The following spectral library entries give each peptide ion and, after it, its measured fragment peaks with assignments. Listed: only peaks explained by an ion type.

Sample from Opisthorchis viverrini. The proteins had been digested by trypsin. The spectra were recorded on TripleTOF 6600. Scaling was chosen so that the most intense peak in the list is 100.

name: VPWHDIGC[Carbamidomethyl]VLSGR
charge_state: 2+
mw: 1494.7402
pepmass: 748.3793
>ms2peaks
159.092 = 33 imm W
197.125 = 44 b2
383.203 = 56 b3
414.254 = 33 y4-H2O
432.256 = 34 y4
520.277 = 76 b4
557.268 = 45 y10 2+
635.282 = 67 b5
650.325 = 67 y11 2+
674.316 = 43 y6-NH3
698.831 = 100 y12 2+
861.464 = 56 y8
976.465 = 62 y9
1113.557 = 92 y10
1299.610 = 81 y11
Confidence: 95%

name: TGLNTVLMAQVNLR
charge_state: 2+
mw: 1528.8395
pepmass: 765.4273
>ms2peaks
175.116 = 27 y1
402.250 = 21 y3
469.237 = 53 b5-H2O
487.256 = 18 b5
629.374 = 28 y5
681.380 = 18 b7-H2O
700.412 = 100 y6
830.444 = 18 b8
901.473 = 18 b9
944.531 = 73 y8
1043.606 = 21 y9
1144.658 = 17 y10
Confidence: 99%